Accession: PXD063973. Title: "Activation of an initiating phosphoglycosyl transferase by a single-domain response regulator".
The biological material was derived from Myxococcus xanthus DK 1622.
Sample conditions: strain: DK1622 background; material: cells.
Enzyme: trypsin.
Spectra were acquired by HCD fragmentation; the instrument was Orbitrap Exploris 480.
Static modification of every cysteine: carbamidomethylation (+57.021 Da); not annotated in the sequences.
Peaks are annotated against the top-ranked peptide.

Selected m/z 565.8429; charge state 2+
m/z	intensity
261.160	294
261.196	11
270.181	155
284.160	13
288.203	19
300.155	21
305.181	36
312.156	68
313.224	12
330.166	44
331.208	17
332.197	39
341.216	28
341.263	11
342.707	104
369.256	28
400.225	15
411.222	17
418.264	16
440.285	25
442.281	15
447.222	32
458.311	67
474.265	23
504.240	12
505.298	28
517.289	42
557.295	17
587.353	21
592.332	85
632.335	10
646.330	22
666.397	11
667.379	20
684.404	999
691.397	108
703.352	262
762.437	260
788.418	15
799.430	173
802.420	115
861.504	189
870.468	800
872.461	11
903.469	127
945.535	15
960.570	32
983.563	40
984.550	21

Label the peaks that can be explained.
b3 270.181
y3 305.181
y4 418.264
b5 440.285
y5 505.298
y6 592.332
y7 691.397
y8 762.437
y9 861.504
y10 960.570

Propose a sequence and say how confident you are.
  GLVVAVSSLTGK [99%]

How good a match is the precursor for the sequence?
The error is +0.5 ppm relative to the theoretical m/z of 565.8426.